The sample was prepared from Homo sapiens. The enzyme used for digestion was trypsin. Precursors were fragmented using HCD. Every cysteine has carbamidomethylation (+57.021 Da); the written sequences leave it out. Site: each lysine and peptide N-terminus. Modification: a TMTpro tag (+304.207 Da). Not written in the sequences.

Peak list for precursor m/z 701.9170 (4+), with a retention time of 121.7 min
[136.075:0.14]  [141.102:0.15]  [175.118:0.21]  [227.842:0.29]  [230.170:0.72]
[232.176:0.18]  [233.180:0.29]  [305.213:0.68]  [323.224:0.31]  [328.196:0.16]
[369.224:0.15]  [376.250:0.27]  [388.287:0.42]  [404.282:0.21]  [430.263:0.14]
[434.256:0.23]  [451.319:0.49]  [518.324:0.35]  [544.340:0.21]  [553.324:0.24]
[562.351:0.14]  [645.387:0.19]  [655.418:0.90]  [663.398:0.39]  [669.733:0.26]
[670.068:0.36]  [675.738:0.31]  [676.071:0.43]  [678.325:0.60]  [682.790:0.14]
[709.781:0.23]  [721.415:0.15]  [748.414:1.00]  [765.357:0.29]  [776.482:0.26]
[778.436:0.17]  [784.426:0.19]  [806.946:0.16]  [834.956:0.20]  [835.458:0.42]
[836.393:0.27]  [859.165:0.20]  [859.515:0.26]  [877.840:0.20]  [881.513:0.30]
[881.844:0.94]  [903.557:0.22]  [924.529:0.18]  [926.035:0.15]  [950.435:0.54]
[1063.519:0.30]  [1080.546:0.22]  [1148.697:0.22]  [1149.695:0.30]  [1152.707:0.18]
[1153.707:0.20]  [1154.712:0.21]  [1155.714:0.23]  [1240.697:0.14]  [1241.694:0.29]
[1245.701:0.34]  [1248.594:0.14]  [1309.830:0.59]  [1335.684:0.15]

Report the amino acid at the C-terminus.
K, lysine.

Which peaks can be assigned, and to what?
b8^2 at 748.414 | y6^2 at 655.418 | whole tag at 305.213 | b3 at 678.325 | y6 at 1309.830 | b6 at 950.435 | y1 at 451.319 | b7 at 1063.519 | b4 at 765.357 | b5 at 836.393 | internal PSELK at 859.515 | b1 at 434.256 | y11^3 at 709.781

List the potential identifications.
{"EEDSANLKPSELKK": 0.99}

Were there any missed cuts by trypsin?
The enzyme failed to cut after K13, giving a count of 1.

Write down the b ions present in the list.
b1, b3, b4, b5, b6, b7 and b8.

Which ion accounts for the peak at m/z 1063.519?
m/z 1063.519 corresponds to b7, i.e. the first 7 residues (EEDSANL), charge 1+.

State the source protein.
CD2-associated protein (CD2AP, Q9Y5K6), residues 524 to 537.